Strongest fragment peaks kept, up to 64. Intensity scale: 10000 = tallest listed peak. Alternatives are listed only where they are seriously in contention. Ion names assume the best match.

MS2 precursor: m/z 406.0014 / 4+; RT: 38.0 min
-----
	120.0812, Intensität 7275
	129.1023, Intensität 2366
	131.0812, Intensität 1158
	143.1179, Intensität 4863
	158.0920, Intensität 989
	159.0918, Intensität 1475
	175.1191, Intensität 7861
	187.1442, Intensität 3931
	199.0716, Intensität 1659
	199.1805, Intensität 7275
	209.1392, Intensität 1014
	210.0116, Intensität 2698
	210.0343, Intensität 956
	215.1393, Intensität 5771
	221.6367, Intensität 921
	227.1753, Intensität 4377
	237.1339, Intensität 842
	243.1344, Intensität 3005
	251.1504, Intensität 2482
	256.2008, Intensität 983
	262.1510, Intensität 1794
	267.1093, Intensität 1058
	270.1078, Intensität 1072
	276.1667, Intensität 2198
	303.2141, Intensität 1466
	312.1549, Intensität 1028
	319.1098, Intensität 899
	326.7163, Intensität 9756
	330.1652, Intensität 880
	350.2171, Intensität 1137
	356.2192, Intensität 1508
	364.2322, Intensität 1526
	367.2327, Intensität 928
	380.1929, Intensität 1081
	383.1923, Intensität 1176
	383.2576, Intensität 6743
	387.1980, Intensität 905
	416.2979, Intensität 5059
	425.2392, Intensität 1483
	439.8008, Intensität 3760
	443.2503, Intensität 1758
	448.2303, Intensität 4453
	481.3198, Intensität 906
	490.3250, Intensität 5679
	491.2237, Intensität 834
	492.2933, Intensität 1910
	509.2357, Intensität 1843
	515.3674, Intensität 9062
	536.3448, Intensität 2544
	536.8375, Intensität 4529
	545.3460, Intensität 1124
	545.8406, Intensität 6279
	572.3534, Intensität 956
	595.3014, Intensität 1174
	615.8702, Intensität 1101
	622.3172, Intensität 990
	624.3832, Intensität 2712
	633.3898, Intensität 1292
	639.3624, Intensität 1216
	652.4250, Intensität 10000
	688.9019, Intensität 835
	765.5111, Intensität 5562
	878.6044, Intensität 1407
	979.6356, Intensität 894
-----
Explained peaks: 175.1191 y1 +R; 303.2141 y2 +K; 416.2979 y3 +L; 515.3674 y4 +V; 652.4250 y5 +H; 326.7163 y5²⁺; 765.5111 y6 +L; 383.2576 y6²⁺; 439.8008 y7²⁺ +L; 979.6356 y8 +T; 490.3250 y8²⁺; 633.3898 y11²⁺ +SAQ; 227.1753 b2 +IL; 356.2192 b3 +E; 443.2503 b4 +S; 158.0920 y1-NH3; 481.3198 y8-H2O²⁺; 545.3460 y9-H2O²⁺; 545.8406 y9-NH3²⁺; 624.3832 y11-H2O²⁺; 688.9019 y12-H2O²⁺; 425.2392 b4-H2O; 199.1805 a2; 187.1442 internal-TL-CO; 209.1392 internal-HV-CO; 215.1393 internal-TL; 237.1339 internal-HV; 243.1344 internal-LE; 251.1504 internal-LH; 312.1549 internal-LES-H2O; 330.1652 internal-LES; 350.2171 internal-LHV; 364.2322 internal-LLH
Suggested sequence: ILESAQTLLHVLKR
ID confidence: very high, 99%
Runners-up: none found
Mods: none; Molecular formula: C73H129N21O20; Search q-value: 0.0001; Protein match: Sjoegren syndrome nuclear autoantigen 1 family protein (TGGT1_295450, A0A125YRV2); Species: Toxoplasma gondii; Observed mass: 1619.976 Da; Stretches of unproven order: A5-Q6

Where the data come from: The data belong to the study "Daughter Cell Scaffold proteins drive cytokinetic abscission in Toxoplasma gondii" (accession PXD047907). Taxonomy: Toxoplasma gondii GT1. Conditions of this sample: material: tachyzoites. enzyme=trypsin. Instrument: Q Exactive.